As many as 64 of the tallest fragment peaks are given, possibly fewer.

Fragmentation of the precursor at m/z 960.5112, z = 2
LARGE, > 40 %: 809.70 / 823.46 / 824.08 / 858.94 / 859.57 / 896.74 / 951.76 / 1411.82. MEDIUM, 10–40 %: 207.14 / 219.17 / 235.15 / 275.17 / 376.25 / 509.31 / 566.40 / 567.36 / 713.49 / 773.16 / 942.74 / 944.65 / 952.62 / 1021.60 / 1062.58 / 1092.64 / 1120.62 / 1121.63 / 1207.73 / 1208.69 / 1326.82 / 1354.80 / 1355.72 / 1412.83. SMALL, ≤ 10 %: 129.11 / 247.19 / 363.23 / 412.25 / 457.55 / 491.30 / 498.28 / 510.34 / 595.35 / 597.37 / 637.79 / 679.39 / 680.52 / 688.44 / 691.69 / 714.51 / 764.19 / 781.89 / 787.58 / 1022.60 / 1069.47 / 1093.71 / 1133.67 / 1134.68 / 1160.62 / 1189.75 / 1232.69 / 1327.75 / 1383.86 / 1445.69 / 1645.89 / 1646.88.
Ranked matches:
- FVEVGRVAYVSFGPHAGK (99%)
Modified residues: none | Backbone bonds with an ion: 14 of 17 | Protein's organism: Homo sapiens | Observed mass: 1919.008 Da | Stretches of unproven order: F1-V2, G5-R6, G17-K18
Peak annotations:
951.76  precursor-H2O^2+
823.46  b15^2+
858.94  b16^2+
1411.82  b13
1120.62  b10
773.16  y15^2+
1354.80  b12
509.31  y5
1412.83  b13 isotope
566.40  y6
1207.73  b11
1021.60  b9
1121.63  b10 isotope
275.17  y3
1355.72  b12 isotope
1326.82  a12
713.49  y7
376.25  b3
1208.69  b11 isotope
1062.58  y10
219.17  a2
1022.60  b9 isotope
129.11  y1-H2O
688.44  b6
1232.69  y12
764.19  y15-H2O^2+
787.58  b7
412.25  y4
510.34  y5 isotope
1383.86  a13
1645.89  b15
1133.67  y11
714.51  y7 isotope
247.19  b2
491.30  y5-H2O
1189.75  b11-H2O
1646.88  b15 isotope
1134.68  y11 isotope
1445.69  y14

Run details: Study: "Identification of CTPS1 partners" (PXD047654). Sample species: Homo sapiens. The sample: strain: HEK293T; material: cells; extract: GFP-Trap immunoprecipitate, on-bead tryptic digest. enzyme=trypsin. Fragmentation: HCD; instrument: Orbitrap Fusion. The fragment scans are low resolution (about ±0.5 m/z).